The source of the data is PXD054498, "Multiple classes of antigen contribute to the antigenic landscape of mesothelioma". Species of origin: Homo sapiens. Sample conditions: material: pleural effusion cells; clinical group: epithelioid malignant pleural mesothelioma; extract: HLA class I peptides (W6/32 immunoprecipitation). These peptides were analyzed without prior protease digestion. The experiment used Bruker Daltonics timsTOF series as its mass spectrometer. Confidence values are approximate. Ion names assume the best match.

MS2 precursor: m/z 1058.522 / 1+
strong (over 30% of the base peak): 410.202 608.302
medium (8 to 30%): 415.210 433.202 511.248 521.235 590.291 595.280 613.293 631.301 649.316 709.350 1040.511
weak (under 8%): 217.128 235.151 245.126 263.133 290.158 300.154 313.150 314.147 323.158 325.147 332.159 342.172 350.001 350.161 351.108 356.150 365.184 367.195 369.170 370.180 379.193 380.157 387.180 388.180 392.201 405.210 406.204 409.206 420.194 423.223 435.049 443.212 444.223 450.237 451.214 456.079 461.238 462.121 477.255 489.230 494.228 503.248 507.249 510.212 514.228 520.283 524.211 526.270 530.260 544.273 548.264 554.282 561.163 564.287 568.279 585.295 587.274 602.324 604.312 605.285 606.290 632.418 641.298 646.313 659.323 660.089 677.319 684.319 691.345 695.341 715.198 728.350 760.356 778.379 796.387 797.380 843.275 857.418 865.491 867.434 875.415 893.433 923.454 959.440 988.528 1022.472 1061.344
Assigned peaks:
y2 313.150
y3 410.202
y4 511.248
y5 608.302
y6 709.350
y7 796.387
y8 959.440
b2 263.133
b3 350.161
b4 451.214
b5 548.264
b6 649.316
b8 893.433
y5-H2O 590.291
y6-H2O 691.345
y7-H2O 778.379
b4-H2O 433.202
b5-H2O 530.260
b6-H2O 631.301
b7-H2O 728.350
b8-H2O 875.415
a4 423.223
precursor-H2O 1040.511
int(PF-CO) 217.128
int(PF) 245.126
int(TPT) 300.154
int(STPT) 387.180
Assignment: VYSTPTPFF
Confidence in the match: very high
PTMs: none
Formula: C53H71N9O14
Intensity explained: 63%
Bond coverage: 8 of 8
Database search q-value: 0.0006
From protein: Actin nucleation-promoting factor WAS (WAS, P42768)
Protein positions: 106-114
Species: Homo sapiens